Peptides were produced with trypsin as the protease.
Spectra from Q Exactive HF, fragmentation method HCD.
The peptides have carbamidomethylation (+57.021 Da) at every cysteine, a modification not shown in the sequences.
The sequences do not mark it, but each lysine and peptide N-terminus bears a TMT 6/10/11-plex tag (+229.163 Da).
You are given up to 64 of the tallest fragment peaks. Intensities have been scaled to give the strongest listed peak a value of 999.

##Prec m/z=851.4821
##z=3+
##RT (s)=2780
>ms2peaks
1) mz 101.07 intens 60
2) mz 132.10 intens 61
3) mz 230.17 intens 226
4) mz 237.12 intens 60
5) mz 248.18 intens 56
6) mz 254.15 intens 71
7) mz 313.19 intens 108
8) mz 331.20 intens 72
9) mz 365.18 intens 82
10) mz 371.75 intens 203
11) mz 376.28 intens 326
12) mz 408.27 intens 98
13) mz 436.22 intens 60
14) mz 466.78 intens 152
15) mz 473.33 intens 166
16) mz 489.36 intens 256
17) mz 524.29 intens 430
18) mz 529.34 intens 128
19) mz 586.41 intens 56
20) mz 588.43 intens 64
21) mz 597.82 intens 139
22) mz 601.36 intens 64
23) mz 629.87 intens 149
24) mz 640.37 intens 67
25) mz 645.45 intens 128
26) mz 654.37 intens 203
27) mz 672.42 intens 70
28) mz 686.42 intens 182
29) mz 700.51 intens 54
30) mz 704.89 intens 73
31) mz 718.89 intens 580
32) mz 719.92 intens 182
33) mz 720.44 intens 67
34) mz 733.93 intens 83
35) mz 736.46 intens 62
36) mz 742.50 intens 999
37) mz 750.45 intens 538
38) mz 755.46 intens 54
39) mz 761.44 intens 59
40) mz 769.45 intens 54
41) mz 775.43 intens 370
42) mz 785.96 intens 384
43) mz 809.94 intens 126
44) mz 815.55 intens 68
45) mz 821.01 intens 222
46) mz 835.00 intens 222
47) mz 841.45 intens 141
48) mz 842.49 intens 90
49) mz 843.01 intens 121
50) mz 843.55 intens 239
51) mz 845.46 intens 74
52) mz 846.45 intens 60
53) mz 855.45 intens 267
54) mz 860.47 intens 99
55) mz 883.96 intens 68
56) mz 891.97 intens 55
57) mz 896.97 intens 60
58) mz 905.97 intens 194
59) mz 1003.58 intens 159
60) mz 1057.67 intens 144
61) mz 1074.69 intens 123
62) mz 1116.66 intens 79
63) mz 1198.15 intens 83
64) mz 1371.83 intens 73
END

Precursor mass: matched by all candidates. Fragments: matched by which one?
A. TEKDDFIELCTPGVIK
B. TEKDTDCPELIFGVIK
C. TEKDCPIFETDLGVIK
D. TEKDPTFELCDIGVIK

A, sequence TEKDDFIELCTPGVIK. Counting the matched b and y ions gives 17 for A, 5 for B, 5 for C and 5 for D.

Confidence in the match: very strong
Ions assigned: {"whole tag": 230.17, "PGV internal": 254.15, "y5++": 371.75, "y1+": 376.28, "b4++": 466.78, "y2+": 489.36, "b5++": 524.29, "y3+": 588.43, "b6++": 597.82, "y4+": 645.45, "b7++": 654.37, "b8++": 718.89, "y5+": 742.50, "b9++": 775.43, "y6+": 843.55, "b10++": 855.45, "b11-H2O++": 896.97, "b11++": 905.97, "y7+": 1003.58, "y8+": 1116.66}